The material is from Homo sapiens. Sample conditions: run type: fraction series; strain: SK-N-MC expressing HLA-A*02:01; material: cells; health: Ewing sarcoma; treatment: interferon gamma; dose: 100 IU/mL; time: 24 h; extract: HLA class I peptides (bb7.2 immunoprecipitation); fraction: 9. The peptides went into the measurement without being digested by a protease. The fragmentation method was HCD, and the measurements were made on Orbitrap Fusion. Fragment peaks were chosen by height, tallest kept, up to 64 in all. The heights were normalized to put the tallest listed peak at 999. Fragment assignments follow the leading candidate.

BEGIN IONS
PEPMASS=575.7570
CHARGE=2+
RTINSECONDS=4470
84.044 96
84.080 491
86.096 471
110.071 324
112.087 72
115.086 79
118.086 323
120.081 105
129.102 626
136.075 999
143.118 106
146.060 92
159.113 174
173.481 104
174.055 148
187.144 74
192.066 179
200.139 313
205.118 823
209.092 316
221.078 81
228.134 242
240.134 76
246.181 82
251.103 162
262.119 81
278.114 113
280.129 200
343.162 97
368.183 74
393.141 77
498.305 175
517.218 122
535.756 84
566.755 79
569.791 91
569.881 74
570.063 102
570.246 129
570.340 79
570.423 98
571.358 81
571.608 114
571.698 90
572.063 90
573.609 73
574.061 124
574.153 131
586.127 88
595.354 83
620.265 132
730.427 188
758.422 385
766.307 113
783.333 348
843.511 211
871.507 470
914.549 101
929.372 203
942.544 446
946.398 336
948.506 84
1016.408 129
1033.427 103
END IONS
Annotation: 136.075 (immonium Y), 205.118 (y2+), 86.096 (immonium L/I), 783.333 (b6+), 946.398 (b7+), 118.086 (y1+), 200.139 (a2+), 228.134 (b2+), 929.372 (b7-NH3+), 620.265 (b5+), 1016.408 (b8-NH3+), 766.307 (b6-NH3+), 1033.427 (b8+), 343.162 (b3+), 566.755 (precursor-H2O++), 393.141 (int. DYN), 368.183 (y3+)
Call: NLDYNYYSV
Reliability: 99%
Chemical formula: C53H71N11O18; Intensity explained: 39%; Bond coverage: 6 of 8; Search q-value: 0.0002; Protein: Desmocollin-1 (DSC1, Q08554); Location: 636-644; Protein's organism: Homo sapiens; Measured neutral mass: 1149.499 Da; Residues the ladder does not order: N1-L2, Y4-N5